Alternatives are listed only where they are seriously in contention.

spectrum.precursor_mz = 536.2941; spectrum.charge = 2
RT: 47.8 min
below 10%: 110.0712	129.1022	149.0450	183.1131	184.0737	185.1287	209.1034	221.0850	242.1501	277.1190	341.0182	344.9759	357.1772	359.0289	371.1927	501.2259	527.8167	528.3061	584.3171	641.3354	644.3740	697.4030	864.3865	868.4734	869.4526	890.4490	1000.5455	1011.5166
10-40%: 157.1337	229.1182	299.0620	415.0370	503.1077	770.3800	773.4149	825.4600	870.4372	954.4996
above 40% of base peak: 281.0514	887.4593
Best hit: AINERIQEV [near certain]
Modifications: none | Calculated mass: 1070.5720 Da | Explained intensity: 58% | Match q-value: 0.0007 | From protein: Resistin (RETN, Q9HD89) | Residues: 27-35 | Neutral mass: 1070.574 Da | Order taken from the database: none
Interpreted peaks:
157.1337	a(2)
185.1287	b(2)
229.1182	y(2)-H2O
242.1501	int IQ
357.1772	y(3)-H2O
371.1927	int IQE
584.3171	b(5)
644.3740	y(5)
697.4030	b(6)
773.4149	y(6)
825.4600	b(7)
869.4526	y(7)-H2O
870.4372	y(7)-NH3
887.4593	y(7)
954.4996	b(8)
1000.5455	y(8)

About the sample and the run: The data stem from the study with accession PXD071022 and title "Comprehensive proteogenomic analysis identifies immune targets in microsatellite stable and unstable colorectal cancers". The origin of the sample is Homo sapiens. Sample details: material: primary tumor tissue (colon); clinical group: colorectal adenocarcinoma; extract: HLA class I peptides (W6/32 immunoprecipitation). Which protease was used? None; the peptides were measured undigested. Data were collected on Orbitrap Ascend.